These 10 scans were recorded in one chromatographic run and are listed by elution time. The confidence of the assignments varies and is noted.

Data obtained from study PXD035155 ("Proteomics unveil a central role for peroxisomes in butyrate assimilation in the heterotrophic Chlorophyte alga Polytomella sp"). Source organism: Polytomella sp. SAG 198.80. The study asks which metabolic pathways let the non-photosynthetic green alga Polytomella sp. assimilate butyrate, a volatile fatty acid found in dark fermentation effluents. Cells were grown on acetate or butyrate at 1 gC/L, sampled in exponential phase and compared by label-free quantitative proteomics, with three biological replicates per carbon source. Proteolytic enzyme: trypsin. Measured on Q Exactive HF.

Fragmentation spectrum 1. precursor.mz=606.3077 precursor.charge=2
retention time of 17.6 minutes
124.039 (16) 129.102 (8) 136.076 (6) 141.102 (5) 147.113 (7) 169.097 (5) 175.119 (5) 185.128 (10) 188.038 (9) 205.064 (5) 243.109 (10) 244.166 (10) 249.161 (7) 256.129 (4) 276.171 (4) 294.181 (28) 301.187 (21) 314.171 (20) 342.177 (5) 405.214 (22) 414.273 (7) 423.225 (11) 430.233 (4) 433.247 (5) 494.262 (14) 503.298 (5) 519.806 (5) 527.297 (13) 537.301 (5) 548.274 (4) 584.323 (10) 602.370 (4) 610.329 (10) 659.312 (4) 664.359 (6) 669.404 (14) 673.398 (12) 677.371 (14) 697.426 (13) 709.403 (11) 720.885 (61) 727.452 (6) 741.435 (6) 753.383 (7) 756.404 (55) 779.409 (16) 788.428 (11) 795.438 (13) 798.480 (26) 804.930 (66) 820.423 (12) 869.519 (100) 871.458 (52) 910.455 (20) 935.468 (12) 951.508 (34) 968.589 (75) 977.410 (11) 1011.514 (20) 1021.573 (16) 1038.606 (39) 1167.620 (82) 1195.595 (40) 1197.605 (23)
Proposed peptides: {"YIDM(ox)AVNTLR": 0.90}
Calculated monoisotopic mass: 1210.6016 Da | Share of listed intensity explained: 5% | Cleavages seen: 6 of 9
What each peak is:
136.076,Y immonium
175.119,y(1)
249.161,a(2)
503.298,y(4)
602.370,y(5)
673.398,y(6)
820.423,y(7)
935.468,y(8)
Probable second peptide in the scan: GM(ox)PASWEANRPSVIGPK/3 at m/z 604.97, with y(1) 147.113, b(2) 205.064, y(2) 244.166, y(3) 301.187, y(4) 414.273, y(7) 697.426, y(10) 1038.606

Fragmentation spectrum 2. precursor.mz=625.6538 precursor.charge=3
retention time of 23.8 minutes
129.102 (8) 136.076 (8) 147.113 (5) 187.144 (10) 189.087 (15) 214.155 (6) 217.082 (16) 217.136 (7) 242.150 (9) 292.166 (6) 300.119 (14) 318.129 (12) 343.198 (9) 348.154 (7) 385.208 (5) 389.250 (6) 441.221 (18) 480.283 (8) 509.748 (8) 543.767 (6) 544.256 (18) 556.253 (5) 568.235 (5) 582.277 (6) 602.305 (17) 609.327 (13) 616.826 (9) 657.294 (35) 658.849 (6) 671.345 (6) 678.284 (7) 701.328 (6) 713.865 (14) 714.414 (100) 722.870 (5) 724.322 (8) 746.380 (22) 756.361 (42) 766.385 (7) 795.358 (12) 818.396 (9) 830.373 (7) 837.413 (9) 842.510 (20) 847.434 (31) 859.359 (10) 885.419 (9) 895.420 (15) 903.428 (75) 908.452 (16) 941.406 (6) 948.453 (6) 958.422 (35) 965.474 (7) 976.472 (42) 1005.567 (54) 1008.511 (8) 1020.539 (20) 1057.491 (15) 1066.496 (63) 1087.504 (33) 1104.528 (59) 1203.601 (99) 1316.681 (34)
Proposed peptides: {"SETLQIVQETHEAYVK": 0.99}
Calculated monoisotopic mass: 1873.9422 Da | Share of listed intensity explained: 41% | Cleavages seen: 12 of 15
What each peak is:
129.102,y(1)-H2O
136.076,Y immonium
147.113,y(1)
189.087,a(2)
217.082,b(2)
300.119,b(3)-H2O
318.129,b(3)
343.198,internal-TLQ
480.283,y(4)
543.767,y(9)-H2O++
544.256,y(9)-NH3++
602.305,y(10)++
609.327,y(5)
658.849,y(11)++
713.865,y(12)-H2O++
722.870,y(12)++
746.380,y(6)
847.434,y(7)
976.472,y(8)
1087.504,y(9)-NH3
1104.528,y(9)
1203.601,y(10)
1316.681,y(11)

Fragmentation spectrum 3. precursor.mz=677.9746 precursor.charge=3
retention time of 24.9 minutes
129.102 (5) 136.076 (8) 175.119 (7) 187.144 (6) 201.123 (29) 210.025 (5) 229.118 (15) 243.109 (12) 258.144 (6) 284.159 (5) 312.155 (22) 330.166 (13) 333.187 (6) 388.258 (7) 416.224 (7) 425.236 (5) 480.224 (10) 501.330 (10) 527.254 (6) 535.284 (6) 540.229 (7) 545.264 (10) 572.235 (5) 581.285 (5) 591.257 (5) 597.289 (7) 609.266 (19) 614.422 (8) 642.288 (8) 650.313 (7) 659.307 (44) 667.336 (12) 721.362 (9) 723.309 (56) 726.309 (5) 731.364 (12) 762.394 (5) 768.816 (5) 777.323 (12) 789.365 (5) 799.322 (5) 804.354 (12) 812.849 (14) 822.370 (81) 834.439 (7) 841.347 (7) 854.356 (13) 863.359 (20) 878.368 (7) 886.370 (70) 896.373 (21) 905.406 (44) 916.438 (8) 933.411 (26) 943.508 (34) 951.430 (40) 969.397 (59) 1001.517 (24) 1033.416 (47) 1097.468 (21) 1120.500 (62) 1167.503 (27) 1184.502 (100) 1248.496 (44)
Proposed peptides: {"DLTLNGAVSQM(ox)YNEM(ox)ASR": 0.99}
Calculated monoisotopic mass: 2030.9037 Da | Share of listed intensity explained: 54% | Cleavages seen: 10 of 17
What each peak is:
136.076,Y immonium
175.119,y(1)
201.123,a(2)
229.118,b(2)
243.109,internal-NGA
258.144,internal-AVS
312.155,b(3)-H2O
330.166,b(3)
333.187,y(3)
416.224,y(4)-CH4SO
425.236,b(4)-H2O
480.224,y(4)
545.264,y(5)-CH4SO
572.235,y(9)-H2O++
591.257,y(5)-H2O
597.289,b(6)-NH3
609.266,y(5)
659.307,y(6)-CH4SO
667.336,b(7)-H2O
723.309,y(6)
822.370,y(7)-CH4SO
886.370,y(7)
1033.416,y(8)
1097.468,y(9)-CH4SO
1184.502,y(10)-CH4SO
1248.496,y(10)

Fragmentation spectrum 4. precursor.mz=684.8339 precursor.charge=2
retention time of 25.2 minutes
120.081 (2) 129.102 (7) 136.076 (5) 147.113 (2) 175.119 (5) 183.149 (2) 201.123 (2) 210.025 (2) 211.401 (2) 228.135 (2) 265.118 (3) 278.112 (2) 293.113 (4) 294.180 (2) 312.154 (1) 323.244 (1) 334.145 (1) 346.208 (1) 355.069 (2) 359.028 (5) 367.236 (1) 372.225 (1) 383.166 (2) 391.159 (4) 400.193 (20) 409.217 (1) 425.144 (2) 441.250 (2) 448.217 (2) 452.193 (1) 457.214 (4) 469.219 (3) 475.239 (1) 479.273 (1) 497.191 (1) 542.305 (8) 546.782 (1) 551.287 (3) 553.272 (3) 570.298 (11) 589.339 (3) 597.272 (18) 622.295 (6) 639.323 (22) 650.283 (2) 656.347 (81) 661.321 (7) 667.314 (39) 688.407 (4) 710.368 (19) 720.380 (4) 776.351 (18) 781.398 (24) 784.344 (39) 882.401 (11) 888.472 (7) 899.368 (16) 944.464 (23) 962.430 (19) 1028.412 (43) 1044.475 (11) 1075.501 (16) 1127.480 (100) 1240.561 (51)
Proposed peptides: {"KLVEDWEYMR": 0.99}
Calculated monoisotopic mass: 1367.6544 Da | Share of listed intensity explained: 37% | Cleavages seen: 7 of 9
What each peak is:
136.076,Y immonium
175.119,y(1)
323.244,b(3)-H2O
452.193,y(3)-NH3
469.219,y(3)
784.344,y(5)
899.368,y(6)
1028.412,y(7)
1127.480,y(8)
1240.561,y(9)

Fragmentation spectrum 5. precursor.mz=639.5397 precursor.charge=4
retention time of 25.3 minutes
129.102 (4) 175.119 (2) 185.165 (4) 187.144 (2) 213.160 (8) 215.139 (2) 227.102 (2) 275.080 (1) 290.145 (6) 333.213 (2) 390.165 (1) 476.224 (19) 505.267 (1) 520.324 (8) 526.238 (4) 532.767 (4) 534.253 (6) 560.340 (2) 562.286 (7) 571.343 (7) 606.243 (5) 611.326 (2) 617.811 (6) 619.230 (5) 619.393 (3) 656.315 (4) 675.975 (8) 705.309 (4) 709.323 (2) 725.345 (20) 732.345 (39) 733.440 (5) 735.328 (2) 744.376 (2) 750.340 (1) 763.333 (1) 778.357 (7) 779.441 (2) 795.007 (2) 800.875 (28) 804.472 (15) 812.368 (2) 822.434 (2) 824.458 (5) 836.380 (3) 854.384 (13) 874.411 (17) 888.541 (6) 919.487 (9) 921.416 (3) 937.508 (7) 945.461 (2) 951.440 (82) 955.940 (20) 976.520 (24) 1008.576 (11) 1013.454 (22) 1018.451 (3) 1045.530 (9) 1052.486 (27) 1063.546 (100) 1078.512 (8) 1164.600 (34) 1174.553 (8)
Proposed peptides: {"GVNC(cam)VDYFHGGDRPYLVSGGDDR": 0.99}
Calculated monoisotopic mass: 2554.1295 Da | Share of listed intensity explained: 26% | Cleavages seen: 11 of 22
What each peak is:
129.102,a(2)
175.119,y(1)
290.145,y(2)
534.253,y(15)+++
606.243,y(6)
617.811,y(11)++
675.975,y(18)+++
705.309,y(7)
732.345,y(14)++
800.875,y(15)++
874.411,y(16)++
955.940,y(17)++
1013.454,y(18)++
1078.512,y(10)
Probable second peptide in the scan: ITSGDANVFVVR/2 at m/z 639.35, with b(2) 215.139, y(4) 520.324, y(5) 619.393, y(7) 804.472, y(9) 976.520, y(10) 1063.546, y(11) 1164.600

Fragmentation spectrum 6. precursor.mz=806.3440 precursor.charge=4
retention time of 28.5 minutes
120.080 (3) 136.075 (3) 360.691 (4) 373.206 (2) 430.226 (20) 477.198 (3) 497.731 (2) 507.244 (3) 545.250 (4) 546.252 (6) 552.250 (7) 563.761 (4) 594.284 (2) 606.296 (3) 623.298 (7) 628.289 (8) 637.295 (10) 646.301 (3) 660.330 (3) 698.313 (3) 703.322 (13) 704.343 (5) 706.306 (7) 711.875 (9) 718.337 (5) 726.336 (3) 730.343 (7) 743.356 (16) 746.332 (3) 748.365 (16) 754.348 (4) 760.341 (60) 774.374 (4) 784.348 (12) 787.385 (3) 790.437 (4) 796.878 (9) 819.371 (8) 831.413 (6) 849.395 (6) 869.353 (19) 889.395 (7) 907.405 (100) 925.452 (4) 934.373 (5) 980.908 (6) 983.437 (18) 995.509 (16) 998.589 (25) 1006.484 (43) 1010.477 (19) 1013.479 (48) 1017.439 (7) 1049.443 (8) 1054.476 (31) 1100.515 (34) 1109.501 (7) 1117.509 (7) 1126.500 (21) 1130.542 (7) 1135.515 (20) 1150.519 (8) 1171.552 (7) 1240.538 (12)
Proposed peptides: {"DKHGNPVTYNFYGGM(ox)DM(ox)QEVFGGTDGPEK": 0.90}
Calculated monoisotopic mass: 3221.3706 Da | Share of listed intensity explained: 47% | Cleavages seen: 13 of 28
What each peak is:
120.080,F immonium
136.075,Y immonium
373.206,y(3)
430.226,y(4)
497.731,b(9)-H2O++
545.250,y(5)
552.250,b(5)
563.761,b(10)++
628.289,y(6)-H2O
637.295,b(11)++
646.301,y(6)
703.322,y(7)
748.365,b(7)
760.341,y(8)
831.413,b(8)-H2O
889.395,y(9)-H2O
907.405,y(9)
1006.484,y(10)
1109.501,b(10)-NH3
1117.509,y(11)-H2O
1126.500,b(10)
1135.515,y(11)

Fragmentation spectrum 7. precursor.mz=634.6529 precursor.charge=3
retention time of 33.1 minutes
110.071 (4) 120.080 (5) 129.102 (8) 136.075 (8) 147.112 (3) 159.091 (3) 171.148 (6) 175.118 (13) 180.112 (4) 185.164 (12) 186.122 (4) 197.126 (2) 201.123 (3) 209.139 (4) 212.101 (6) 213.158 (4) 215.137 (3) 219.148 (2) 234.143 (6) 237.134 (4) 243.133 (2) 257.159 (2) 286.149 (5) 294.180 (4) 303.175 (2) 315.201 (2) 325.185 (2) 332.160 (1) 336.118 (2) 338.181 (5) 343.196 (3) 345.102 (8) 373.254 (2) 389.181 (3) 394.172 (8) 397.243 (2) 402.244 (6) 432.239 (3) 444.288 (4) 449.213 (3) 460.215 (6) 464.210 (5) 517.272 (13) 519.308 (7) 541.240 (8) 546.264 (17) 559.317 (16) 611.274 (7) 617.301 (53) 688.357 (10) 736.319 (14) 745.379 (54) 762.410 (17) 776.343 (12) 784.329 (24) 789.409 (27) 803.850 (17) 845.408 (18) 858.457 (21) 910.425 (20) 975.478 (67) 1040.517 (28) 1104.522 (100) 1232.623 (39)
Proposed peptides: {"LVNDDLKEWTEGEVVR": 0.99}
Calculated monoisotopic mass: 1900.9531 Da | Share of listed intensity explained: 42% | Cleavages seen: 9 of 15
What each peak is:
159.091,W immonium
175.118,y(1)
185.164,a(2)
213.158,b(2)
257.159,y(2)-NH3
345.102,internal-NDD
373.254,y(3)
559.317,y(5)
688.357,y(6)
789.409,y(7)
845.408,y(14)++
975.478,y(8)
1104.522,y(9)
1232.623,y(10)

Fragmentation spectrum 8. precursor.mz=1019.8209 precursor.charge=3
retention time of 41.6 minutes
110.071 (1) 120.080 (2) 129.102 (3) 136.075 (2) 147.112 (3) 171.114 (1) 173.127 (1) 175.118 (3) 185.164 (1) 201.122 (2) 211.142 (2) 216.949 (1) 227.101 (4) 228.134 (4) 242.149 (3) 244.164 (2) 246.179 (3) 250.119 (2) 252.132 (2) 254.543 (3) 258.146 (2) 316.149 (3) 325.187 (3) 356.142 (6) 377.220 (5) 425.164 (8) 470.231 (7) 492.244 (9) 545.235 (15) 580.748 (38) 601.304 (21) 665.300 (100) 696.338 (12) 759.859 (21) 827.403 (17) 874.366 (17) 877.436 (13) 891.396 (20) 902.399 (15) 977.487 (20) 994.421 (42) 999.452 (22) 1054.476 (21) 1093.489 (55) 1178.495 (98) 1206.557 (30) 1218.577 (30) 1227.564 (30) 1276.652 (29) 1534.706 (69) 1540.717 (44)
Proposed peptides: {"RM(ox)DFVPEESALNLSAVEVDKDTM(ox)AMVK": 0.80, "RM(ox)DFVPEESALNLSAVEVDKDTMAM(ox)VK": 0.05}
Positional isomers that this scan does not fully resolve.
What each peak is (best match):
120.080,F immonium
129.102,y(1)-H2O
147.112,y(1)
173.127,internal-LS-CO
201.122,internal-LS
227.101,internal-PE
228.134,internal-LN
246.179,y(2)
356.142,internal-PEE
377.220,y(3)
470.231,y(8)++
545.235,b(9)-H2O++
580.748,b(10)-H2O++
601.304,b(5)-CH4SO
665.300,b(5)
696.338,y(6)
759.859,b(13)++
874.366,b(7)-NH3
891.396,b(7)
1054.476,y(9)
1178.495,b(10)

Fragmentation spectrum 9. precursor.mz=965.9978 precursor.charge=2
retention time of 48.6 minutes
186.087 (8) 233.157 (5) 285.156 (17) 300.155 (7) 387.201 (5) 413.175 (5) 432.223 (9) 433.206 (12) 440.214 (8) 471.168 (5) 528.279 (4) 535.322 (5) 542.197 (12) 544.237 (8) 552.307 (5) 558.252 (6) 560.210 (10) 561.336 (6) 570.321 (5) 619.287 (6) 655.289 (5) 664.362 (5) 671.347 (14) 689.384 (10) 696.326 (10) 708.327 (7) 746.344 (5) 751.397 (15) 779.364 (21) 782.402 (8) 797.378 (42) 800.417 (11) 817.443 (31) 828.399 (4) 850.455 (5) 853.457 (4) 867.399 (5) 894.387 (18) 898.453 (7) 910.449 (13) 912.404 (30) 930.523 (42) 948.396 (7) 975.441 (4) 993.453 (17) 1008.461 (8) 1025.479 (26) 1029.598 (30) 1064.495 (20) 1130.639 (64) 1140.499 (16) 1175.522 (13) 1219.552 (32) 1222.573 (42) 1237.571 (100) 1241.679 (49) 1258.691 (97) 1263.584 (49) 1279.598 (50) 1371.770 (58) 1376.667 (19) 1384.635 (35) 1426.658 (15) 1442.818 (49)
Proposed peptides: {"GGMDGAAIQTVIQQTEALK": 0.90}
Calculated monoisotopic mass: 1929.9830 Da | Share of listed intensity explained: 38% | Cleavages seen: 8 of 18
What each peak is:
471.168,b(6)-H2O
542.197,b(7)-H2O
560.210,b(7)
655.289,b(8)-H2O
689.384,y(6)
800.417,y(7)-NH3
817.443,y(7)
930.523,y(8)
1029.598,y(9)
1130.639,y(10)
1241.679,y(11)-NH3
1258.691,y(11)
1371.770,y(12)
1442.818,y(13)

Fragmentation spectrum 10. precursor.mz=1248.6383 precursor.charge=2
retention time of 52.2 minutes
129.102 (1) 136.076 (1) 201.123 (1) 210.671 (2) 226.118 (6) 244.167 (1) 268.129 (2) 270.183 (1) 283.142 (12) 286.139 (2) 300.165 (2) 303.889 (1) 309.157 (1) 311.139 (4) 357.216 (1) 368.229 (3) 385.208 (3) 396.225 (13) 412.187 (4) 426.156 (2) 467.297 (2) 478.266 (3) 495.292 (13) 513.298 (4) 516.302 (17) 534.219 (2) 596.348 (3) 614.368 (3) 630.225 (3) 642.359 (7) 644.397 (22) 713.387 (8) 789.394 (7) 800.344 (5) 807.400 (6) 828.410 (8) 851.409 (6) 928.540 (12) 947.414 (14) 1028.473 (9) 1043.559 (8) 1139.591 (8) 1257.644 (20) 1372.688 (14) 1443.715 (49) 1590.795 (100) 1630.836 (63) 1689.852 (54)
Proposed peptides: {"FYTPQGLVFADAEEGGAVKPSTVL": 0.90}
Calculated monoisotopic mass: 2495.2584 Da | Share of listed intensity explained: 69% | Cleavages seen: 10 of 23
What each peak is:
136.076,Y immonium
201.123,internal-TV
226.118,internal-PQ
268.129,internal-PST-H2O
283.142,a(2)
286.139,internal-PST
311.139,b(2)
385.208,internal-PSTV
396.225,internal-PQGL
412.187,b(3)
495.292,internal-PQGLV
516.302,y(5)
642.359,internal-PQGLVF
644.397,y(6)
789.394,b(7)-H2O
807.400,b(7)
928.540,y(10)
1257.644,y(13)
1372.688,y(14)
1443.715,y(15)
1590.795,y(16)
1689.852,y(17)